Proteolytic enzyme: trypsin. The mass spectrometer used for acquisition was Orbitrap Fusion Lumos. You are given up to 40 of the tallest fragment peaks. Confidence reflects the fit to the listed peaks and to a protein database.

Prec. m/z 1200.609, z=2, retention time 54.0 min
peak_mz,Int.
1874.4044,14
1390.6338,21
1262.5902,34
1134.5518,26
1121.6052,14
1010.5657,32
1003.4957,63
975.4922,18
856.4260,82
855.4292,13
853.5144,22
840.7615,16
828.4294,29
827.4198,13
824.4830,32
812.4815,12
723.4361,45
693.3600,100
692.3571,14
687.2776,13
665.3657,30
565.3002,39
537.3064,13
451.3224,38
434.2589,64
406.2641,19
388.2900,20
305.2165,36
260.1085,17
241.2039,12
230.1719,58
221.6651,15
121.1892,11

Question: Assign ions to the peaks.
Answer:
451.3224 → y1 +K[TMTpro]
723.4361 → y4 +GTN
824.4830 → y5 +T
1010.5657 → y6 +W
434.2589 → b1 +[TMTpro]-E
565.3002 → b2 +M
693.3600 → b3 +Q
856.4260 → b4 +Y
1003.4957 → b5 +F
1262.5902 → b7 +MQ
1121.6052 → y7-NH3
406.2641 → a1
537.3064 → a2
665.3657 → a3
828.4294 → a4
975.4922 → a5
260.1085 → internal MQ
305.2165 → tag ion

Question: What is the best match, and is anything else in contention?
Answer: [TMTpro]-EMQYFMQQWTGTNK[TMTpro]
Confidence: 0.99
Lower-ranked matches: none close

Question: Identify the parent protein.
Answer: Microtubule-associated protein 1B (Map1b, P14873), residues 433 to 446.

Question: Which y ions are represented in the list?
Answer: y1, y4, y5 and y6.

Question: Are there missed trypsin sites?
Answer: No site was missed.